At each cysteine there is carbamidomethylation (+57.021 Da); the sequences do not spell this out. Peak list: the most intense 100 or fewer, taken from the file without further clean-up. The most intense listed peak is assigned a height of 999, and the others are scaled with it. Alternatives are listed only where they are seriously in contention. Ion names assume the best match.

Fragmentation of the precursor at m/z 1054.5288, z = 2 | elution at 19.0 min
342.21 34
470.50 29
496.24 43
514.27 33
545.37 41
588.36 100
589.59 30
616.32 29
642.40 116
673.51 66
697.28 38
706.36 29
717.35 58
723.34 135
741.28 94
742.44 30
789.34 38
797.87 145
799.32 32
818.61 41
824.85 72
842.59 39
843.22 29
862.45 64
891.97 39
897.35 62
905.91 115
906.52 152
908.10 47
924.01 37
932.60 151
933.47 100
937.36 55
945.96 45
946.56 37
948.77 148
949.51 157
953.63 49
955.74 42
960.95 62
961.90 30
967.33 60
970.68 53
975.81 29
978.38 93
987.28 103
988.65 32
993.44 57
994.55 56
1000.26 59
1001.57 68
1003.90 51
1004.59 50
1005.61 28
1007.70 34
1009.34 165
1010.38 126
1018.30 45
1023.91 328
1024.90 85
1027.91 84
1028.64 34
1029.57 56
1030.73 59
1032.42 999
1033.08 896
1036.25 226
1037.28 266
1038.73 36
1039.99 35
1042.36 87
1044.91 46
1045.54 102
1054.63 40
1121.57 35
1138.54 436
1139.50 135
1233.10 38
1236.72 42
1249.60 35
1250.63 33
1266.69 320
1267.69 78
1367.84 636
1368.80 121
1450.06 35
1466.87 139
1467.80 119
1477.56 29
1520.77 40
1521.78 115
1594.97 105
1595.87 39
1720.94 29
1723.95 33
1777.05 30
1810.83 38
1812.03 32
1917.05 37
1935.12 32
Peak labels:
* 588.36 = y5
* 717.35 = y6 +E
* 818.61 = y7 +T
* 978.38 = y8 +C
* 1138.54 = y9 +C
* 1266.69 = y10 +K
* 1367.84 = y11 +T
* 1466.87 = y12 +V
* 1594.97 = y13 +K
* 797.87 = y13^2
* 1723.95 = y14 +E
* 905.91 = y15^2 +S
* 955.74 = y16^2 +V
* 514.27 = b5
* 642.40 = b6 +K
* 741.28 = b7 +V
* 842.59 = b8 +T
* 970.68 = b9 +K
* 1520.77 = b13
* 1720.94 = b15 +SL
* 1121.57 = y9-NH3
* 1249.60 = y10-NH3
* 496.24 = b5-H2O
* 723.34 = b7-H2O
* 953.63 = b9-NH3
* 1917.05 = b17-NH3
* 1045.54 = p-H2O^2
* 742.44 = b7+i
* 1139.50 = y9+i
* 1250.63 = y10-NH3+i
* 1267.69 = y10+i
* 1368.80 = y11+i
* 1467.80 = y12+i
* 1595.87 = y13+i
What it could be:
#1 TPVSEKVTKCCTESLVNR (confidence 0.99)
Precursor mass error: +1.4 ppm; Matched intensity: 37%; Bond coverage: 13 of 17; Protein: Albumin (ALB, P02769); Position in protein: 490-507; Order not fixed by the main ion series: T1-P2, S14-L15, V16-R18

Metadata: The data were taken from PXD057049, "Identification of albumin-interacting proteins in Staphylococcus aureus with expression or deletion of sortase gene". In terms of species, the sample is from Staphylococcus aureus. Experimental condition: genotype: srtA deletion; treatment: albumin bait; extract: albumin pull-down. The proteins underwent trypsin digestion. Tandem mass spectra were obtained on LTQ Orbitrap Elite by means of CID fragmentation. Fragment masses are of low resolution, good to about 0.5 m/z.